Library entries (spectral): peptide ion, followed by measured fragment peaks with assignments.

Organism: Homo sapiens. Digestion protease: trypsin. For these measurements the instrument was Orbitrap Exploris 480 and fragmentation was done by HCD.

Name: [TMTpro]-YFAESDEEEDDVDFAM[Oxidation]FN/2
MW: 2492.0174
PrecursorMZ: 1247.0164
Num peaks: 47
120.081 100 immonium F
135.600 18
138.055 38
175.119 20
185.853 19
187.842 19
217.974 21
219.080 40
226.669 59
233.181 33
236.340 24
245.077 25
249.892 23
263.103 34 y2-NH3
267.116 39
270.479 21
278.314 18
279.471 20
280.130 19 y2
284.753 20
305.215 22 intact tag
363.166 28 y3-CH4SO
440.282 36 a1
468.278 85 b1
615.346 67 b2
617.243 30
671.085 34
672.085 49
686.383 39 b3
714.132 23
811.603 21
815.427 59 b4
831.625 22
902.460 27 b5
917.174 61
1017.483 30 b6
1050.132 22
1146.525 29 b7
1275.574 28 b8
1306.484 21
1393.650 23
1523.766 28
1635.686 27
1712.899 27
2385.398 33
2468.833 36
2469.169 41
Probability correct: 99%

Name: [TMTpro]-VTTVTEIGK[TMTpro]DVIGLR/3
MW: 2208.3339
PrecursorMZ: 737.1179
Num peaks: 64
110.071 26
112.087 6 immonium R-NH3
120.081 15
136.076 9
144.079 6
158.093 12 y1-NH3
175.119 59 y1
185.092 7
201.123 6 internal-TV
230.170 39
232.177 10
233.180 16
284.161 6
305.215 42 intact tag
328.199 9 y3-NH3
345.225 19 y3
376.288 30 a1
388.288 12
404.283 53 b1
418.299 8
451.320 25
458.309 16 y4
505.331 21 b2
543.415 7
545.422 7
557.377 100 y5
564.404 17
588.368 11 b3-H2O
603.379 7
605.356 11 internal-GK[TMTpro]D
606.379 27 b3
655.377 8 y6-NH3
672.404 15 y6
705.446 18 b4
788.482 7 b5-H2O
806.494 9 b5
826.990 8 b10 2+
903.536 13 y14 2+
935.535 17 b6
948.527 6
1024.607 12
1025.106 27
1027.113 21
1027.615 29
1048.618 9 b7
1076.591 7
1161.728 25 y8
1274.814 18 y9
1403.851 14 y10
1504.903 32 y11
1603.974 11 y12
1645.932 10
1649.945 7
1650.949 8
1651.951 10
1705.020 12 y13
1806.067 19 y14
1872.052 7
1877.071 6
1887.068 12
1889.070 26
1895.092 17
1897.099 17
1899.107 28
Probability correct: 99%

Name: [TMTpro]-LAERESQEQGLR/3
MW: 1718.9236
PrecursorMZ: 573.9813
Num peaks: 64
110.071 35
112.087 25 immonium R-NH3
115.087 21
116.071 11
120.069 7
120.081 7
136.076 18
143.118 8
145.076 6
158.093 36 y1-NH3
175.119 100 y1
181.098 7
230.171 31
232.177 11
233.181 12
240.098 7
269.125 7
271.176 11 y2-NH3
305.214 33 intact tag
323.225 8
328.198 9 y3-NH3
345.225 16 y3
376.252 6
388.288 17
390.304 10 a1
418.298 29 b1
426.302 10
451.320 17
456.256 7 y4-NH3
473.283 31 y4
489.335 17 b2
517.368 8
538.351 11
551.784 9 y9 2+
559.809 9 b7 2+
602.326 13 y5
610.334 8
618.376 11 b3
624.330 10 b8 2+
645.425 7
708.362 7 b10-NH3 2+
713.360 7 y6-NH3
716.872 11 b10 2+
730.385 9 y6
757.454 7 b4-NH3
771.888 11
774.399 13
779.900 18
780.401 42
782.409 32
782.910 41
817.416 29 y7
928.449 8 y8-H2O
946.457 20 y8
987.523 11
990.536 9
991.540 14
993.538 12
1085.534 11 y9-NH3
1214.578 15 y10-NH3
1242.609 7
1243.609 7
1285.613 35 y11-NH3
1398.705 7
Probability correct: 99%

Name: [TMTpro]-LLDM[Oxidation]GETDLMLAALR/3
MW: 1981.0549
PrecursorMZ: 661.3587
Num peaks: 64
120.081 24
136.039 6
136.076 19
141.066 6
156.113 6
157.134 7 internal-LA-CO
158.093 9 y1-NH3
169.134 6
171.077 6
175.119 44 y1
182.045 7
185.129 11 internal-LA
187.072 17 internal-GE
199.072 9 internal-TD-H2O
205.032 11
205.064 9 internal-M[Oxidation]G
213.087 7
217.082 8 internal-TD
217.137 14 internal-LM-CO
226.664 7
229.119 9 internal-LD
230.171 10
245.132 8 internal-LM
256.166 10 internal-LAA
263.070 16 internal-DM[Oxidation]
270.109 8
271.177 11 y2-NH3
288.203 7 y2
305.215 16 intact tag
316.168 9 internal-MLA
330.167 10 internal-TDL
359.241 14 y3
365.227 7
379.741 7
390.304 15 a1
397.227 10
417.061 9
418.299 79 b1
430.278 31 y4
444.262 10
449.253 8
451.321 13
458.259 10
499.777 7
508.341 6
530.382 5
531.382 49 b2
543.361 46 y5
548.410 8
644.137 12
645.407 8
646.410 100 b3
674.402 52 y6
729.447 9 b4-CH4SO
786.468 9 b5-CH4SO
787.486 36 y7
793.444 24 b4
850.466 16 b5
891.496 6
902.512 21 y8
979.508 6 b6
1003.561 36 y9
1131.587 6 b8-CH4SO
1195.582 9 b8
Probability correct: 99%

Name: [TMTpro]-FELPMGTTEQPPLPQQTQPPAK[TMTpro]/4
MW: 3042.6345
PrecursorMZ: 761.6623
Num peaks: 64
110.071 24
115.087 6
120.081 37 immonium F
136.076 17
175.119 13
183.149 9
185.092 12
195.113 7 internal-PP
201.106 6 internal-PM-CO
212.103 11 internal-QT-H2O
213.087 7 internal-TE-H2O
224.103 7
226.119 24 internal-QP
229.100 6 internal-PM
230.114 8 internal-QT
230.170 27
231.098 6 internal-TE
233.180 12
240.098 8
286.122 7 internal-PMG
305.215 32 intact tag
308.197 15 internal-PPL
310.209 27 y3 2+
323.226 6
354.177 18 internal-PQQ
358.735 45 y4 2+
369.160 6
388.288 17
392.246 6
396.235 10
418.299 11
436.255 6 internal-QPPL
437.214 9
451.320 55 y1
452.283 11 b1
455.225 8 internal-PQQT
522.357 25 y2
533.309 7 internal-PPLPQ
548.374 10
552.368 6
581.325 39 b2
583.284 6 internal-PQQTQ
619.410 46 y3
661.367 6 internal-PPLPQQ
662.356 12
666.414 9 a3
691.395 6
694.410 100 b3
716.463 82 y4
744.406 7
756.458 6
775.442 6
779.442 6
791.464 6 b4
803.469 8 y12 2+
803.968 10 y12 2+ iso1
890.473 8
922.501 19 b5
979.524 12 b6
1062.567 7 b7-H2O
1076.606 7
1131.515 7
1366.641 7
1368.641 9
Probability correct: 99%

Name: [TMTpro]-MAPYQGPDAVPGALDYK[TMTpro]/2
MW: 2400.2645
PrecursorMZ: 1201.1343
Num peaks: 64
120.081 4
136.076 10 immonium Y
155.082 7 internal-GP
175.119 6
226.119 10 internal-PGA
226.670 7
230.170 32
232.177 5
233.129 9 internal-PY-CO
233.181 7
261.124 8 internal-PY
270.109 6 internal-GPD
284.124 9 internal-PDA
305.214 27 intact tag
313.152 5
339.203 7 internal-PGAL
341.146 8 internal-GPDA
381.141 8
383.193 4 internal-PDAV
388.288 9
389.182 19 internal-PYQ
408.260 30 a1
418.298 4
436.218 5
436.255 100 b1
446.204 5 internal-PYQG
451.321 30 y1
452.177 7
454.230 20 internal-PGALD
460.219 4 internal-APYQ
479.297 20 a2
507.292 90 b2
568.274 6
604.346 5 b3
614.383 57 y2
617.294 8 internal-PGALDY
640.273 5
658.281 6 internal-PYQGPD
701.326 8
729.321 12
729.410 15 y3
739.413 11 a4
767.407 24 b4
784.435 9
828.389 5
838.443 6
842.495 13 y4
867.473 8 a5
895.401 5
895.466 26 b5
899.422 5
906.467 6
910.481 6
912.490 7
952.485 9 b6
971.564 4
1050.595 4
1067.605 94 y7
1164.565 18 b8
1166.672 7 y8
1235.600 13 b9
1334.674 7 b10
2115.776 5
2469.040 6
Probability correct: 99%